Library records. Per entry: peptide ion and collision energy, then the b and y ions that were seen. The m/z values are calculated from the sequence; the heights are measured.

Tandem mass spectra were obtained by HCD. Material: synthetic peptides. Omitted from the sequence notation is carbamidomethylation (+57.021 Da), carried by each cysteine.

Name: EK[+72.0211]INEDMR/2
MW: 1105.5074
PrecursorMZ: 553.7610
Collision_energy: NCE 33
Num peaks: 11
175.119 40 y1
306.159 72 y2
330.166 23 b2
389.182 1 y6++
421.186 10 y3
443.250 3 b3
489.240 3 y7++
550.229 17 y4
664.272 88 y5
777.356 100 y6
977.472 4 y7

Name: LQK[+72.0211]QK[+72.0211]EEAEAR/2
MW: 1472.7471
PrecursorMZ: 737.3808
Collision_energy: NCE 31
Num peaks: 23
175.119 47 y1
242.150 55 b2
246.156 55 y2
288.143 2 y5++
375.199 18 y3
442.266 58 b3
446.236 34 y4
452.722 1 y7++
514.767 1 b7++
516.751 3 y8++
570.325 16 b4
575.278 41 y5
616.810 50 y9++
650.325 4 b10++
680.839 21 y10++
704.321 69 y6
770.441 5 b5
899.483 2 b6
904.437 91 y7
1032.496 81 y8
1099.563 1 b8
1232.612 100 y9
1360.670 1 y10

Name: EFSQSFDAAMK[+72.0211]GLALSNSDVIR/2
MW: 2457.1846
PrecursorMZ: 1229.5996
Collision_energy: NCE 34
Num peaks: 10
175.119 100 y1
277.118 13 b2
387.271 32 y3
502.298 11 y4
790.405 46 y7
974.527 43 y9
1087.611 12 y10
1144.632 65 y11
1344.748 29 y12
1475.789 26 y13

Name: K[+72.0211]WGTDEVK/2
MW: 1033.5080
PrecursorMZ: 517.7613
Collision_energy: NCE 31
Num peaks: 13
147.113 33 y1
246.181 34 y2
375.224 6 y3
387.203 21 b2
417.703 1 y7++
444.224 5 b3
490.251 2 y4
545.272 4 b4
591.298 2 y5
648.320 100 y6
660.299 7 b5
789.341 12 b6
834.399 53 y7